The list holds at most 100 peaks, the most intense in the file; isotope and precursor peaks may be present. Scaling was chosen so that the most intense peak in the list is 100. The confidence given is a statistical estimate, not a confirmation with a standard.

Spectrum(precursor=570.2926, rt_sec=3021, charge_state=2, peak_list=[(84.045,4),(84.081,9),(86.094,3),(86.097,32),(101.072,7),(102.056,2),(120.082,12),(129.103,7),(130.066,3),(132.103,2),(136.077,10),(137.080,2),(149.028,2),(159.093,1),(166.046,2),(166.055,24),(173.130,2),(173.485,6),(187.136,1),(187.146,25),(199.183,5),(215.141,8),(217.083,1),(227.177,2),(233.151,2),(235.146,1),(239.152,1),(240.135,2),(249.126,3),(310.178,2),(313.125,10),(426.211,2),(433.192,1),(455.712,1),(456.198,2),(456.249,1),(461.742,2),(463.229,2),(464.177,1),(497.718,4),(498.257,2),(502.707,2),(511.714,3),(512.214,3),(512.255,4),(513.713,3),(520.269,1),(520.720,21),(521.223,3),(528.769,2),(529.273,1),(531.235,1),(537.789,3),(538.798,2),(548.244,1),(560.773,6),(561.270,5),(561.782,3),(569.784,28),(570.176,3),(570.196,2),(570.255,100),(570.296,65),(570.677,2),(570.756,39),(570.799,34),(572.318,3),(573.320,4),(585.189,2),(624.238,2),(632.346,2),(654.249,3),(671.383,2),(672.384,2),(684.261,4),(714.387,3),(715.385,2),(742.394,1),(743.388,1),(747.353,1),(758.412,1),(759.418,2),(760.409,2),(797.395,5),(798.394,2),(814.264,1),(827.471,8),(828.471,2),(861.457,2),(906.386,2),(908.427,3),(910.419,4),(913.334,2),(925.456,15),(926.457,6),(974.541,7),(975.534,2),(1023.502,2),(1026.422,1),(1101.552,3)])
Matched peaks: 166.055 is y1 +M(+15.99); 313.125 is y2 +F; 426.211 is y3 +L; 797.395 is y6 +KEN; 925.456 is y7 +Q; 463.229 is y7²⁺; 215.141 is b2 +TL; 714.387 is b6; 827.471 is b7 +L; 974.541 is b8 +F; 249.126 is y2-CH4SO; 861.457 is y7-CH4SO; 908.427 is y7-NH3; 187.146 is a2; 570.296 is parent²⁺; 84.045 is imm. E-H2O; 84.081 is imm. K-NH3; 86.097 is imm. L/I; 101.072 is imm. Q; 102.056 is imm. E; 120.082 is imm. F; 570.799 is parent²⁺ iso1; 715.385 is b6 iso1; 798.394 is y6 iso1; 828.471 is b7 iso1; 926.457 is y7 iso1
Call: TLQKENLFM(+15.99), 99%
PTMs: oxidation on M9 | Mass error: +1.2 ppm | Taxon: Homo sapiens | Neutral mass: 1138.571 Da

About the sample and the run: The sample was obtained from Homo sapiens. Sample conditions: run type: fraction series; strain: SK-N-MC expressing HLA-A*02:01; material: cells; health: Ewing sarcoma; treatment: interferon gamma; dose: 100 IU/mL; time: 24 h; extract: HLA class I peptides (bb7.2 immunoprecipitation); fraction: 2. Measurement was carried out with no protease digestion. Instrument: Orbitrap Fusion (fragmentation by HCD).